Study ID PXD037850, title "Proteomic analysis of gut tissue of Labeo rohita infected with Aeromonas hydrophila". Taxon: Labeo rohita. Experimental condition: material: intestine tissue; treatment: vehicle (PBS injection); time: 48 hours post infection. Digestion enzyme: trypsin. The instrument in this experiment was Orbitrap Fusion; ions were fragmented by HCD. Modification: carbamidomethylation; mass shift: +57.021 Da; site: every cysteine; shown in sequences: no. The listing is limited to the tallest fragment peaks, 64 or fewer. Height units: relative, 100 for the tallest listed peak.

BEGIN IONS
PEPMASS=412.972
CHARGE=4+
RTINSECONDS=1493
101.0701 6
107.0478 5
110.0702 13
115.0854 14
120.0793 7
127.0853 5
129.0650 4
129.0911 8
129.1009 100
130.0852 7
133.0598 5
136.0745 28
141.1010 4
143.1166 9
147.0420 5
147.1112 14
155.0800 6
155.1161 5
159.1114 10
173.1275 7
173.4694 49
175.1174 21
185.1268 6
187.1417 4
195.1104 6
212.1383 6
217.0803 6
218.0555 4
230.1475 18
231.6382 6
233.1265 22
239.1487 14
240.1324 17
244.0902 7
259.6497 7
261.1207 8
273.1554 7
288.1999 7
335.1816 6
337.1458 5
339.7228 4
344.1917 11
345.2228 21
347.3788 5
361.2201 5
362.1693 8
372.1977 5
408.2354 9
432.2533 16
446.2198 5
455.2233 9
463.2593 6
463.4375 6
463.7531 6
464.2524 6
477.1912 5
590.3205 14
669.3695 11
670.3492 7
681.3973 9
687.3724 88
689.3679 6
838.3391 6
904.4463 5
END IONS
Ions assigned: {"y1 +R": 175.1174, "y2 +L": 288.1999, "y3 +G": 345.2228, "y4 +S": 432.2533, "y6 +GT": 590.3205, "y7 +P": 687.3724, "y7 2+": 344.1917, "y8 2+ +K": 408.2354, "b2 +TK": 230.1475, "y7-H2O": 669.3695, "y7-NH3": 670.3492, "y7-H2O 2+": 335.1816, "y9-H2O 2+": 463.2593, "y9-NH3 2+": 463.7531, "b2-H2O": 212.1383, "internal PYT": 362.1693, "internal PYTD": 477.1912, "imm Q": 101.0701, "imm Y": 136.0745, "y9-NH3 2+ isotope": 464.2524}
Peptide call: TKPYTDQKPGTSGLR [98%]
Modifications: none | Theoretical neutral mass: 1647.8580 Da | Matched intensity: 39% | Cleavages seen: 8 of 14 | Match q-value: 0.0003 | Order taken from the database: T1-K2, P3-Q7, G10-T11